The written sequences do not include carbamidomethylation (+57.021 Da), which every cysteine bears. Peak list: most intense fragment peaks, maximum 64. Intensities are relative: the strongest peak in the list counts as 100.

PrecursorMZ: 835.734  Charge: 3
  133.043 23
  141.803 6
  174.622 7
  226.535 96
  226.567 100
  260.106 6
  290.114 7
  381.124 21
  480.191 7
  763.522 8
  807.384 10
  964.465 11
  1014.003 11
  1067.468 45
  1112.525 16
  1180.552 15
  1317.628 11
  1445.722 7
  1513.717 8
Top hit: GYCVVLDGQPVHIPYPEGYEGR
Chance of being right: 90%
Formula: C113H165N29O34S
Calculated mass: 2504.1794 Da
Explained intensity: 34%
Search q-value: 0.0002
Protein match: Squalene monooxygenase (FOMPIDRAFT_1152955, S8EYN8)
Residues the ladder does not order: G1-C3, V5-D7, G8-Q9, P10-V11, P14-R22
What each peak is: {"y9+": 1067.468, "y10+": 1180.552, "y11+": 1317.628, "y13+": 1513.717, "b3+": 381.124, "b4+": 480.191, "b7+": 807.384, "imm. C(cam)": 133.043}

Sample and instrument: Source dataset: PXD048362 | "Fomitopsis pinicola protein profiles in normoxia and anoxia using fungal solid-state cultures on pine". The sample is from Fomitopsis pinicola. The enzyme used for digestion was trypsin. Mass spectrometer used: Orbitrap Exploris 480.